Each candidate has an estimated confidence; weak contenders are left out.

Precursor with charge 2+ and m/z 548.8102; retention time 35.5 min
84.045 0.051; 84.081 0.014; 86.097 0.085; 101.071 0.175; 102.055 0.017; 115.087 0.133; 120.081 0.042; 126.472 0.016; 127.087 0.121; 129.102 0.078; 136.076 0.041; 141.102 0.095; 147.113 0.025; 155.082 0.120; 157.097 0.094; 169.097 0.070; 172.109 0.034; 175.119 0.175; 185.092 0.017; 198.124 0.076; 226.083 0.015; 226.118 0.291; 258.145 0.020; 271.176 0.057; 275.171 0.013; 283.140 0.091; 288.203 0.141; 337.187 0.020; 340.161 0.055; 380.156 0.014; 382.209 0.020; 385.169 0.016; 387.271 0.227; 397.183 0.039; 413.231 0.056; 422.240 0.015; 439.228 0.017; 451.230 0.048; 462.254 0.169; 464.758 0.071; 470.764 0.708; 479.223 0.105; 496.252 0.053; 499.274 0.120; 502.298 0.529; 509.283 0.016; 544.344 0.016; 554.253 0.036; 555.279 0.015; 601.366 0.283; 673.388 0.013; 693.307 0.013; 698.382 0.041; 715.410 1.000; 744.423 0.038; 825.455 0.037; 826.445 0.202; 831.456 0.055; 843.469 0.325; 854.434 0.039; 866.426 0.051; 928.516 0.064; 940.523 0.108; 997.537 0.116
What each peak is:
* 84.05 = imm Q-NH3
* 86.10 = imm L/I
* 101.07 = imm Q
* 127.09 = GP-CO internal
* 129.10 = a2
* 155.08 = GP internal
* 157.10 = b2
* 175.12 = y1
* 198.12 = PQ-CO internal
* 226.12 = PQ internal
* 271.18 = y2-NH3
* 283.14 = GPQ internal
* 288.20 = y2
* 340.16 = PQN internal
* 382.21 = b4
* 387.27 = y3
* 397.18 = GPQN internal
* 413.23 = y7-H2O(2+)
* 422.24 = y7(2+)
* 439.23 = PQNV internal
* 462.25 = y8-NH3(2+)
* 470.76 = y8(2+)
* 479.22 = b5-NH3
* 496.25 = b5
* 499.27 = y9(2+)
* 502.30 = y4
* 554.25 = PQNVD internal
* 601.37 = y5
* 698.38 = y6-NH3
* 715.41 = y6
* 825.46 = y7-H2O
* 826.45 = y7-NH3
* 843.47 = y7
* 940.52 = y8
* 997.54 = y9
Proposed peptides:
  VGPQNVDVLR (almost certain)
Modified residues: none
Chemical formula: C47H81N15O15
Monoisotopic mass: 1095.6037 Da
Intensity explained: 85%
Bond coverage: 9 of 9
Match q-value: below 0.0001
Source protein: Folic acid synthesis protein FOL1 (SMACR_01662, A0A8S9A6Y9)
Precursor neutral mass: 1095.606 Da
Residues whose order the peaks leave open: none

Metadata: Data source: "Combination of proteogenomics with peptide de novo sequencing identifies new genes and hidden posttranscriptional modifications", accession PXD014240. Material from Sordaria macrospora was analysed. Sample details: strain: R19027 (wild type); genotype: wild type; genome: PRJNA391581; material: mycelium; time: 7 days; medium: BMM liquid medium; method: trypsin digestion, pH 8. Enzyme: trypsin.